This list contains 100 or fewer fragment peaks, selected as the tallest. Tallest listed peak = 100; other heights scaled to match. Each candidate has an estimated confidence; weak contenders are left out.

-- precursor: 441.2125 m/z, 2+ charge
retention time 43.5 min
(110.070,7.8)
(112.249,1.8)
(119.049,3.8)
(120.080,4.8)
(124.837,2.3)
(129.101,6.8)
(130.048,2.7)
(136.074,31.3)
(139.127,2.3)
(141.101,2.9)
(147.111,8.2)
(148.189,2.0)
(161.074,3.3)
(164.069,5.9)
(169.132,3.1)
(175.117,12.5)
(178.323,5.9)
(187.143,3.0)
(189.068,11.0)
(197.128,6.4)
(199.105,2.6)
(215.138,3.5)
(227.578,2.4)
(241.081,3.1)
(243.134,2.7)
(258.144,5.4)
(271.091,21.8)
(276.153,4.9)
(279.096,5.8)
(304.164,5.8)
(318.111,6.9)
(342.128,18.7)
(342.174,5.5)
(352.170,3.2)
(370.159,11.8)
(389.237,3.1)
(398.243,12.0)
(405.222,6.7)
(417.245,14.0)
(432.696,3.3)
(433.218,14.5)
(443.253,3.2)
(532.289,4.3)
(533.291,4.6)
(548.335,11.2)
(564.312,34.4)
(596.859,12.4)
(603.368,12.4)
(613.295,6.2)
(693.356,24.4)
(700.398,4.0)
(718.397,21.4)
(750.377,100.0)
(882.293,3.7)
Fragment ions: y1 at 175.117 | y2 at 304.164 | y3 at 417.245 | y4 at 564.312 | y5 at 693.356 | y6 at 750.377 | b2 at 189.068 | b3 at 318.111 | a2 at 161.074 | p-NH3++ at 432.696 | internal LE-CO at 215.138 | internal LE at 243.134 | F immonium at 120.080
First choice: MGEFLER
Chance of being right: 99%
Modifications: none | Elemental formula: C38H60N10O12S | Monoisotopic mass: 880.4113 Da | Precursor error: -1.0 ppm | Bonds covered: 6 of 6 | Order not fixed by the main ion series: none

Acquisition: Organisms in this study: Yarrowia lipolytica and Rhodotorula toruloides. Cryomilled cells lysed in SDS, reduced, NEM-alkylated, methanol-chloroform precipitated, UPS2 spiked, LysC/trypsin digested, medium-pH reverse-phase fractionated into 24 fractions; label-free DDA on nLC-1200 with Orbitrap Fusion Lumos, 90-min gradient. Sample details: strain: IFO0880; material: cells; method: label-free data-dependent acquisition, Orbitrap Fusion Lumos. Peptides were produced with trypsin as the protease. Fragmentation used: HCD.